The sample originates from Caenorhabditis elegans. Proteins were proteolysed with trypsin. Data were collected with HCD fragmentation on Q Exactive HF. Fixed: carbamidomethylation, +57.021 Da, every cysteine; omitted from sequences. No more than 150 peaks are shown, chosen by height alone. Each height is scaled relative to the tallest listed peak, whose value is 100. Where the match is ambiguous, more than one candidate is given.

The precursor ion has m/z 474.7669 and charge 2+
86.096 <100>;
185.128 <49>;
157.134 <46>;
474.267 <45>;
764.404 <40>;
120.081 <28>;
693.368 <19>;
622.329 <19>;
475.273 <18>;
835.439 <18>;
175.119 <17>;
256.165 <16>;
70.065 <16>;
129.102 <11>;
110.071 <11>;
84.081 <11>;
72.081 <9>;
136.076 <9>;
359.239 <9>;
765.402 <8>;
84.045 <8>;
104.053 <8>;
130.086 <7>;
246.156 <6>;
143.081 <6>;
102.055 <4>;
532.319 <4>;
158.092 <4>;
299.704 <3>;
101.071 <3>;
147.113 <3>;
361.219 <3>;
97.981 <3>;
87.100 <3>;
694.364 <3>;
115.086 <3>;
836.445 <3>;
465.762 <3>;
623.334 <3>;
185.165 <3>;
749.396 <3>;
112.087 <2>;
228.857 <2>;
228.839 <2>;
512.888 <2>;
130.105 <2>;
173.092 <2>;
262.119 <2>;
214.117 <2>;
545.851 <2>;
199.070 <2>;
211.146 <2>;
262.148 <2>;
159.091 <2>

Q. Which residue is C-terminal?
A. R = arginine.

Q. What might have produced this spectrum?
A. LAAAFNVSR
Estimated probability: 99%
Competing matches: -

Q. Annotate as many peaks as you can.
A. 86.096 [imm(L/I)] | 185.128 [b2] | 157.134 [a2] | 764.404 [y7] | 120.081 [imm(F)] | 693.368 [y6] | 622.329 [y5] | 835.439 [y8] | 175.119 [y1] | 256.165 [b3] | 72.081 [imm(V)] | 765.402 [y7 M+1] | 143.081 [int. AA] | 158.092 [y1-NH3] | 361.219 [y3] | 87.100 [imm(L/I) M+1] | 115.086 [int. AA-CO] | 836.445 [y8 M+1] | 465.762 [parent-H2O++] | 623.334 [y5 M+1] | 112.087 [imm(R-NH3)] | 262.119 [int. FN] | 214.117 [int. NV] | 262.148 [y2]

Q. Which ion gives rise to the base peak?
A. The peak at m/z 86.096 is imm(L/I): the immonium ion of leucine or isoleucine.

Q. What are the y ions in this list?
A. y1, y2, y3, y5, y6, y7 and y8.